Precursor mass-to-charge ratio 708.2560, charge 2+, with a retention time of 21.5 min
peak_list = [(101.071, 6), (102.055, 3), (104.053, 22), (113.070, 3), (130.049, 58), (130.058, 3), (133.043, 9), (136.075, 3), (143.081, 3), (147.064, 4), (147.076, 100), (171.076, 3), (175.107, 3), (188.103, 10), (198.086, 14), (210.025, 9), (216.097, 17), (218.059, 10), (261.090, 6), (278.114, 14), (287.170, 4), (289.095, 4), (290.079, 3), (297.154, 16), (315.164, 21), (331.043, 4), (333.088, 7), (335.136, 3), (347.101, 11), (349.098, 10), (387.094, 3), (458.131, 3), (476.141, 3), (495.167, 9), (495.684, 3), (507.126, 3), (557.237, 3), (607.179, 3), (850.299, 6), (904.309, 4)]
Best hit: NTVMEC[Carbamidomethyl]DAC[Carbamidomethyl]GMQ - very strong, 99%
Mass error: -0.8 ppm | Intensity explained: 87% | Source protein: Cartilage oligomeric matrix protein (COMP, P49747) | Taxon: Homo sapiens | Observed mass: 1414.497 Da | Peptide ends: one end was not made by the enzyme | Order not fixed by the main ion series: N1-T2, M4-D7
Labelled peaks: 147.076 y1+ | 130.049 y1-NH3+ | 104.053 imm M | 315.164 b3+ | 216.097 b2+ | 297.154 b3-H2O+ | 278.114 y2+ | 198.086 b2-H2O+ | 347.101 C[Carbamidomethyl]DA internal | 218.059 C[Carbamidomethyl]G internal | 188.103 a2+ | 349.098 C[Carbamidomethyl]GM internal | 133.043 imm C(cam) | 495.167 y4+ | 850.299 b7+ | 101.071 imm Q | 261.090 y2-NH3+ | 289.095 AC[Carbamidomethyl]G internal | 904.309 b8-NH3+ | 287.170 a3+ | 507.126 C[Carbamidomethyl]DAC[Carbamidomethyl] internal | 335.136 y3+ | 290.079 EC[Carbamidomethyl] internal | 476.141 EC[Carbamidomethyl]DA internal | 102.055 imm E | 557.237 b5-H2O+

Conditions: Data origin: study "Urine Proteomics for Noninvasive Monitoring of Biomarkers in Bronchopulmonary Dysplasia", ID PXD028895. The sample comes from Homo sapiens. For digestion, trypsin was used. MS/MS on Q Exactive, fragmentation by HCD.